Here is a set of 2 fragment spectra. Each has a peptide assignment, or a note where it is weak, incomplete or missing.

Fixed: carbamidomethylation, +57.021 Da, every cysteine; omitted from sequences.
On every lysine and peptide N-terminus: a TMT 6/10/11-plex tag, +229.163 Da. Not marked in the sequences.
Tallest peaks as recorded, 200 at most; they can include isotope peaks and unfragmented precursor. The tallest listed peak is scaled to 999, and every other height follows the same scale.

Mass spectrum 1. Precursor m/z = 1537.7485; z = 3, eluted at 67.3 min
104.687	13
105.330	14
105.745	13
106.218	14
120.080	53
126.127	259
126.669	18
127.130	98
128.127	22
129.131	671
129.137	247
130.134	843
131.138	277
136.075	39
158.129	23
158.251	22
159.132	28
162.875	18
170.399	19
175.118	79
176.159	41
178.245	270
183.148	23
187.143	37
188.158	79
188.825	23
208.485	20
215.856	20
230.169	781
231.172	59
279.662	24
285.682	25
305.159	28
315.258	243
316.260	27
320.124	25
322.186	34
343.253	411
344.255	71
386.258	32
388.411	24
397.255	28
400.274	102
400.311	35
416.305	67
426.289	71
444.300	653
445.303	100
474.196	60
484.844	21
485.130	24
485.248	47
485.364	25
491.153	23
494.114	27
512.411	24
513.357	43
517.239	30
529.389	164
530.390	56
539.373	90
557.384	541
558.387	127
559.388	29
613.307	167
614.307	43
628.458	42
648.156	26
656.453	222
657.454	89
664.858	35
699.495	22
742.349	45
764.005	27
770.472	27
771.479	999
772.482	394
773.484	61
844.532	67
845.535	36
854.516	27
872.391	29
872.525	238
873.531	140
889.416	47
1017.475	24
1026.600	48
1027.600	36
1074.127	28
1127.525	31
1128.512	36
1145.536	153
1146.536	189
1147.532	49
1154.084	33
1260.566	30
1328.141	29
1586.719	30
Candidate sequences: {"LTIVDTPGFGDAVNNSECWKPITDYVDQQFEQYFR": 0.90}
Chemical formula: C203[13C]8H310N48[15N]2O64S; Calculated mass: 4610.2470 Da; Matched intensity: 87%
Peak annotations: 120.080 F immonium, 126.127 reporter, 127.130 reporter, 128.127 reporter, 129.131 reporter, 129.137 reporter, 130.134 reporter, 131.138 reporter, 136.075 Y immonium, 175.118 y1, 230.169 intact tag, 231.172 intact tag+i, 305.159 y2-NH3, 315.258 a1, 316.260 a1+i, 320.124 internal FGD, 322.186 y2, 343.253 b1, 344.255 b1+i, 416.305 a2, 426.289 b2-H2O, 444.300 b2, 445.303 b2+i, 474.196 internal PGFGD, 485.248 y3, 491.153 internal NSEC, 529.389 a3, 530.390 a3+i, 539.373 b3-H2O, 557.384 b3, 558.387 b3+i, 559.388 b3+2i, 613.307 y4, 614.307 y4+i, 628.458 a4, 656.453 b4, 657.454 b4+i, 742.349 y5, 771.479 b5, 772.482 b5+i, 773.484 b5+2i, 844.532 a6, 845.535 a6+i, 854.516 b6-H2O, 872.391 y6-NH3, 872.525 b6, 873.531 b6+i, 889.416 y6, 1017.475 y7, 1026.600 b8, 1027.600 b8+i, 1127.525 y8-H2O, 1128.512 y8-NH3, 1145.536 y8, 1146.536 y8+i, 1147.532 y8+2i, 1260.566 y9

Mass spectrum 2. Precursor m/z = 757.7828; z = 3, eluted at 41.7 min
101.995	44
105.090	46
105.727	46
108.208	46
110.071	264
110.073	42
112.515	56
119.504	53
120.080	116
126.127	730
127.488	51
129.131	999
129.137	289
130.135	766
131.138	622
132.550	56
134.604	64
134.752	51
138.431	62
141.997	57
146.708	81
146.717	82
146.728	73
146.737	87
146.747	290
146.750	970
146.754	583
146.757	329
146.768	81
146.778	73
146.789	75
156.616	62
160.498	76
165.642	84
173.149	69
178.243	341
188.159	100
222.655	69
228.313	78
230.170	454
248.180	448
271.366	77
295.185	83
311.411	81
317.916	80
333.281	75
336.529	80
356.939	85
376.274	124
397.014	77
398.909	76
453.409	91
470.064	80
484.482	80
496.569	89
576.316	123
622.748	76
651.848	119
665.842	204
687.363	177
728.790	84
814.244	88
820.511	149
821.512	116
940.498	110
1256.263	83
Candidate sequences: unassigned

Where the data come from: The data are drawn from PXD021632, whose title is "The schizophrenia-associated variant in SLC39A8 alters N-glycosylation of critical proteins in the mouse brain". The biological source of the sample is Mus musculus. Proteolysis was carried out with trypsin. The spectra come from Orbitrap Fusion Lumos, and fragmentation was by HCD.